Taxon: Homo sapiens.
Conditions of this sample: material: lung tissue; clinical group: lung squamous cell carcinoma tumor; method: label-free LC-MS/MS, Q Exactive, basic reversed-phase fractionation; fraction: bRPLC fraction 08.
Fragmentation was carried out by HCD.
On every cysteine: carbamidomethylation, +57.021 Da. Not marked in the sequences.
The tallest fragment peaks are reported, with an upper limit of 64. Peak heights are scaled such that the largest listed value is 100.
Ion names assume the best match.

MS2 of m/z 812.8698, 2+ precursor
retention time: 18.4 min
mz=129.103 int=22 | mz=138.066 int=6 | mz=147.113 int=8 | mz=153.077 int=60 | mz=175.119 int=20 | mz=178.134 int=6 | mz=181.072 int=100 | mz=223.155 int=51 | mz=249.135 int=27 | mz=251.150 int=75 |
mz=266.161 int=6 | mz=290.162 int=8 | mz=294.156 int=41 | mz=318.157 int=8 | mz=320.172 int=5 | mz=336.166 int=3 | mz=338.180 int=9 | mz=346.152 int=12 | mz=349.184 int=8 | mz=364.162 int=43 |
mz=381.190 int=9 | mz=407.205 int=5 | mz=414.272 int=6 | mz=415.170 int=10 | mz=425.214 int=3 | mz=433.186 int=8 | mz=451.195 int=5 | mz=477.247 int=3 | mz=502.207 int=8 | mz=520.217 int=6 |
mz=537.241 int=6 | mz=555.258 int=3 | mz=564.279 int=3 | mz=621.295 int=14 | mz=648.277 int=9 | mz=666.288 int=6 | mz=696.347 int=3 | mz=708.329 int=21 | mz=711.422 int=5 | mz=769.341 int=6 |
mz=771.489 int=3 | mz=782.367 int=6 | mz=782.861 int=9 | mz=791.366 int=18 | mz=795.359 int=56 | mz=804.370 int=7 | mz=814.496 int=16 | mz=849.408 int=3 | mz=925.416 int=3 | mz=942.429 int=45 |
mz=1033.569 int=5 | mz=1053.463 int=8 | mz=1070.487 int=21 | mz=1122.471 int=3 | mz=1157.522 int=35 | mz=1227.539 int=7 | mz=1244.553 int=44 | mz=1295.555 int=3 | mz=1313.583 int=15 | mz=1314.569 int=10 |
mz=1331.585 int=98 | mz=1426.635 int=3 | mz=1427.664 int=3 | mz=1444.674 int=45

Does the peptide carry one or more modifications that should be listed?
Yes; carbamylation on the N-terminus.

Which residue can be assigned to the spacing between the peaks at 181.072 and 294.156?
The two peaks differ by 113.084; this matches leucine or isoleucine (L/I), residue mass 113.084.

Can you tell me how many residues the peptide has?
Residue count: 15.

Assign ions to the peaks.
- b1, 181.072
- y13, 1331.585
- a1, 153.077
- y8, 795.359
- y14, 1444.674
- y9, 942.429
- y12, 1244.553
- b2, 294.156
- y11, 1157.522
- y10, 1070.487
- y7, 708.329
- y1, 175.119
- y13-H2O, 1313.583
- y6, 621.295
- y7-NH3 2+, 346.152
- y13-NH3, 1314.569
- b3, 381.190
- y10-NH3, 1053.463
- y3, 349.184
- y12-NH3, 1227.539
- b5-H2O, 537.241
- a2, 266.161
- y5, 564.279
- b5, 555.258
- y4, 477.247

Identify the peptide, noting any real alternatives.
(carb)-HLSSSQFSSGSQSSR
Confidence: very strong, 99%
Other contenders: none close

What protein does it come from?
Keratin, type I cytoskeletal 14 (KRT14, P02533), residues 425 to 439.

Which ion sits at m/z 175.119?
The m/z 175.119 peak is y1, meaning the last residue (R), charge 1+.

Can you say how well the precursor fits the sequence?
The m/z calculates to 812.8691, so the error is +0.8 ppm.